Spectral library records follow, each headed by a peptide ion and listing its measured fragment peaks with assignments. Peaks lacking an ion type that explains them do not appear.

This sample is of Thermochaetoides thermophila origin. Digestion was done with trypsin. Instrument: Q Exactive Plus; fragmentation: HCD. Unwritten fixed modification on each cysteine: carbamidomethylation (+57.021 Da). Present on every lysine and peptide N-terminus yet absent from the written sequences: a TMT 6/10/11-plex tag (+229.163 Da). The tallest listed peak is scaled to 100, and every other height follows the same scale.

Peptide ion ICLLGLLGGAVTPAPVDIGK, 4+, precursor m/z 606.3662
[169.097, 7] <int PA>
[169.133, 15] <int PV-CO>
[171.112, 5] <int LG>
[197.128, 7] <int PV>
[201.123, 10] <int VT>
[228.133, 5] <int LGG>
[270.143, 6] <int TPA>
[312.154, 25] <int PVD>
[376.275, 11] <y1>
[429.267, 25] <y6 2+>
[433.296, 83] <y2>
[480.244, 11] <int PAPVD>
[503.284, 8] <b2>
[513.312, 8] <y8 2+>
[546.380, 28] <y3>
[563.841, 10] <y9 2+>
[616.368, 22] <b3>
[661.406, 50] <y4>
[729.453, 19] <b4>
[760.475, 10] <y5>
[786.473, 100] <b5>
[857.527, 37] <y6>
[871.566, 8] <a6>
[899.557, 77] <b6>
[928.563, 7] <y7>
[1012.639, 8] <b7>
[1025.616, 34] <y8>
[1126.676, 9] <b9>
[1197.717, 9] <b10>
[1296.785, 6] <b11>
[1397.830, 4] <b12>
Reliability: almost certain

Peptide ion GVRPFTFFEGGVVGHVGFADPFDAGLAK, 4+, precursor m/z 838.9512
[110.071, 63] <H immonium>
[360.154, 14] <int DPF>
[376.275, 28] <y1>
[447.311, 51] <y2>
[524.304, 13] <y8 2+>
[560.395, 14] <y3>
[606.327, 40] <b15 3+>
[617.417, 55] <y4>
[639.349, 14] <b16 3+>
[639.683, 23] <b16 3+ 13C>
[655.857, 14] <b9 2+>
[658.357, 31] <b17 3+>
[688.454, 49] <y5>
[707.381, 15] <b18 3+>
[712.879, 46] <b11 2+>
[731.057, 9] <b19 3+>
[762.413, 64] <b12 2+>
[769.401, 62] <b20 3+>
[769.735, 96] <b20 3+ 13C>
[803.482, 39] <y6>
[811.947, 45] <b13 2+>
[812.448, 50] <b13 2+ 13C>
[889.116, 17] <b23 3+>
[908.987, 26] <b15 2+>
[909.487, 32] <b15 2+ 13C>
[950.550, 15] <y7>
[958.522, 10] <b16 2+>
[1047.601, 100] <y8>
[1153.597, 26] <b20 2+>
[1162.631, 21] <y9>
[1233.665, 14] <y10>
[1437.752, 12] <y12>
Reliability: almost certain

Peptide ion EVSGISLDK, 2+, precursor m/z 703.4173
[230.169, 86] <tag ion>
[331.217, 15] <a1>
[359.211, 52] <b1>
[376.274, 100] <y1>
[430.285, 9] <a2>
[458.279, 36] <b2>
[491.302, 19] <y2>
[545.312, 21] <b3>
[602.334, 25] <b4>
[687.424, 11] <a5>
[691.417, 40] <y4>
[694.414, 29] <prec-H2O 2+>
[715.416, 31] <b5>
[802.450, 16] <b6>
[804.501, 8] <y5>
[861.525, 26] <y6>
[915.535, 8] <b7>
[948.555, 49] <y7>
[1030.560, 78] <b8>
[1047.622, 33] <y8>
Reliability: almost certain

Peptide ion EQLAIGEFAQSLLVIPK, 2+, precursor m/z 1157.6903
[120.080, 6] <F immonium>
[230.169, 16] <tag ion>
[359.213, 8] <b1>
[376.274, 13] <y1>
[473.327, 100] <y2>
[487.270, 13] <b2>
[572.359, 5] <a3>
[586.411, 21] <y3>
[600.353, 16] <b3>
[671.391, 31] <b4>
[685.481, 6] <y4>
[756.481, 3] <a5>
[784.474, 34] <b5>
[798.563, 5] <y5>
[841.493, 9] <b6>
[970.538, 25] <b7>
[1117.606, 15] <b8>
[1148.686, 3] <prec-H2O 2+>
[1188.642, 13] <b9>
[1316.706, 8] <b10>
[1385.724, 4] <b11-H2O>
[1403.734, 7] <b11>
[1516.815, 7] <b12>
[1629.902, 8] <b13>
Reliability: almost certain